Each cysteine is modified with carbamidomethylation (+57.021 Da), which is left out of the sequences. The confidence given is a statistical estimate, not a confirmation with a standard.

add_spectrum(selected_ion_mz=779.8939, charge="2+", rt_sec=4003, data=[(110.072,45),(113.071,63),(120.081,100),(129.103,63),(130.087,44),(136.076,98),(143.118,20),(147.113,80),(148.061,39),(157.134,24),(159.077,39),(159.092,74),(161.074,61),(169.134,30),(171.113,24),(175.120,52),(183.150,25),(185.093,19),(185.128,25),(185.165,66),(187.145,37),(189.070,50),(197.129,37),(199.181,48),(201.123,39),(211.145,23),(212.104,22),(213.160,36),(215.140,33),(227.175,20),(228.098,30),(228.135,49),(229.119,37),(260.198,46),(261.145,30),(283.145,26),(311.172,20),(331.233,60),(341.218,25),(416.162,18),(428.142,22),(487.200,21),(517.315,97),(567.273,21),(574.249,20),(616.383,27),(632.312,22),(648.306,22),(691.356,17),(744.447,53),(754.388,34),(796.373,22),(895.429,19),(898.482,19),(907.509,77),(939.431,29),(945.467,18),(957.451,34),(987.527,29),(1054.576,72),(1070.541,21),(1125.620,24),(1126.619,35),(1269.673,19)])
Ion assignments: 120.081 (immonium F), 129.103 (y1-H2O), 130.087 (y1-NH3), 136.076 (immonium Y), 143.118 (int. AV-CO), 147.113 (y1), 157.134 (int. AL-CO), 159.077 (int. TG), 159.092 (immonium W), 161.074 (a2), 171.113 (int. AV), 185.128 (int. AL), 189.070 (b2), 228.135 (int. GAV), 260.198 (y2), 331.233 (y3), 416.162 (b5-H2O), 487.200 (b6-H2O), 517.315 (y4), 616.383 (y5), 744.447 (y7), 907.509 (y8), 1054.576 (y9), 1125.620 (y10), 1269.673 (y12)
Leading candidate: GMTGSAFYGAVWALK
Confidence: 0.99
Elemental formula: C73H107N17O19S; Mass error: +5.3 ppm; Matched intensity: 52%; Backbone bonds with an ion: 11 of 14; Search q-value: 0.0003; Neutral mass: 1557.773 Da; Residues whose order the peaks leave open: G1-M2, G4-S5, G9-A10

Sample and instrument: The digest was prepared with trypsin. Fragmentation type: HCD.